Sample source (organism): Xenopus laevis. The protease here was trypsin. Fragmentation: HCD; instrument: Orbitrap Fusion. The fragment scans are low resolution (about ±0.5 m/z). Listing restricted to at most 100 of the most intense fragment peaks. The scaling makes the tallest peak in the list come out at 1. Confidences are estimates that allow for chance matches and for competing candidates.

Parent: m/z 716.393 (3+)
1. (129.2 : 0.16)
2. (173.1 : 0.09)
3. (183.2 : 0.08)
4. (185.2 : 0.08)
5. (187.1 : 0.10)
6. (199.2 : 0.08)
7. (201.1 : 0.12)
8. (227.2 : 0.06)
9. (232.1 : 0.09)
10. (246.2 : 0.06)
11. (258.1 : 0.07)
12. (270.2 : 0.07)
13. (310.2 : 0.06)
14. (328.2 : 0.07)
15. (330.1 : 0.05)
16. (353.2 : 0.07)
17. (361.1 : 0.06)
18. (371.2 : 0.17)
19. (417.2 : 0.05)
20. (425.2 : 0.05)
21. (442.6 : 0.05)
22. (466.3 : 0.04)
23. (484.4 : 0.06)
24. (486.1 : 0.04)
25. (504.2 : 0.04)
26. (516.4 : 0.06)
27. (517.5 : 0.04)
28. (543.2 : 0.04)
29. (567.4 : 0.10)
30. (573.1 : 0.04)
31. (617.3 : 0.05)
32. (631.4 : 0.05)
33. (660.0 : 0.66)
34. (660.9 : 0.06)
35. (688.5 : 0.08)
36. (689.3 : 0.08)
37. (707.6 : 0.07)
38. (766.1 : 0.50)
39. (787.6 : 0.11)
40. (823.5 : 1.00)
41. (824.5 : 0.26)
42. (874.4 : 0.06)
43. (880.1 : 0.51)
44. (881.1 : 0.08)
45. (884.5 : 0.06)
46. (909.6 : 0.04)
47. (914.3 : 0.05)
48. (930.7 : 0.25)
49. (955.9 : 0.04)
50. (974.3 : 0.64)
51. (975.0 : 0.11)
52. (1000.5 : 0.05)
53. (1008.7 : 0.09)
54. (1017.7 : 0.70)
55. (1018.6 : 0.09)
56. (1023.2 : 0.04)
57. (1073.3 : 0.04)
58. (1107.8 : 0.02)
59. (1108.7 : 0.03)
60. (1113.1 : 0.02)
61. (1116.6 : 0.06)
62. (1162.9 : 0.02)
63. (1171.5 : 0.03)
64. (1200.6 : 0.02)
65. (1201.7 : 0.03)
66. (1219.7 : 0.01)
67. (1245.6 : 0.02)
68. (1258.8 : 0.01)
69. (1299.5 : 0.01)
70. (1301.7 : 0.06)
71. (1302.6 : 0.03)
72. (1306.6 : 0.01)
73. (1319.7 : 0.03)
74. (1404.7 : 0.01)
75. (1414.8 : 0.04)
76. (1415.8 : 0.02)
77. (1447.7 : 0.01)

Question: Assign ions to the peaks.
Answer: 823.5 -> y15++, 1017.7 -> y19++, 660.0 -> y12++, 974.3 -> y18++, 880.1 -> y16++, 766.1 -> y14++, 930.7 -> y17++, 371.2 -> b4-H2O, 201.1 -> b2, 567.4 -> y10++, 232.1 -> y2, 173.1 -> a2, 1008.7 -> y19-H2O++, 183.2 -> b2-H2O, 270.2 -> b3-H2O, 1301.7 -> y12-NH3, 1116.6 -> y10-NH3, 361.1 -> y3, 631.4 -> y11++, 617.3 -> b6, 466.3 -> y8++, 1414.8 -> y13-NH3, 1302.6 -> y12-NH3 13C, 1415.8 -> y13-NH3 13C

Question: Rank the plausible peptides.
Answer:
1. ISSTIDVIGQTTTITRVEGR - 0.99